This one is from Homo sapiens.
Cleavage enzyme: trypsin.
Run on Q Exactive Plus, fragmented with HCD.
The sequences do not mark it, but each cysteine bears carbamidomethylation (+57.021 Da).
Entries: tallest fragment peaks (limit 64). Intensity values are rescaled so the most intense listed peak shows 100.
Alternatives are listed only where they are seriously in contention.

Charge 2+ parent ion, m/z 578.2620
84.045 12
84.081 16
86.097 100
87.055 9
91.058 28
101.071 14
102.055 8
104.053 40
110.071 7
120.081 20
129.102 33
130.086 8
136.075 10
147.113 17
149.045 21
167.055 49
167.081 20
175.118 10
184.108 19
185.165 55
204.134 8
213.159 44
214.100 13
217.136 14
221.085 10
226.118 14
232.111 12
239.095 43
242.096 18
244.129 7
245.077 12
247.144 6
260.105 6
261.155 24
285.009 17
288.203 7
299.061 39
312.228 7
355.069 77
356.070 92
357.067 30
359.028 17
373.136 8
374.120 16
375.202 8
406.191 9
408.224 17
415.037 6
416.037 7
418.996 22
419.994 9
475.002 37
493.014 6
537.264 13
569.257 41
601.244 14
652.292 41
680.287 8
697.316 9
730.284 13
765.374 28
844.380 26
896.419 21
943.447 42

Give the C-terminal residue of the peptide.
K (lysine).

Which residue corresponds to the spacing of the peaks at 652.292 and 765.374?
They sit 113.082 apart, and that matches leucine or isoleucine (L/I) (residue mass 113.084).

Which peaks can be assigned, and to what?
147.113 y1, 261.155 y2, 408.224 y3, 537.264 y4, 652.292 y5, 765.374 y6, 896.419 y7, 260.105 b2, 129.102 y1-H2O, 130.086 y1-NH3, 244.129 y2-NH3, 242.096 b2-H2O, 373.136 b3-H2O, 374.120 b3-NH3, 601.244 b5-H2O, 730.284 b6-H2O, 101.071 a1, 232.111 a2, 569.257 parent-H2O++, 84.045 Imm-E-H2O, 84.081 Imm-K-NH3, 86.097 Imm-L/I, 87.055 Imm-N, 102.055 Imm-E, 104.053 Imm-M, 120.081 Imm-F

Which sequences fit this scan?
  QMMIDEFNK	high

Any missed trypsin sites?
Missed sites: 0.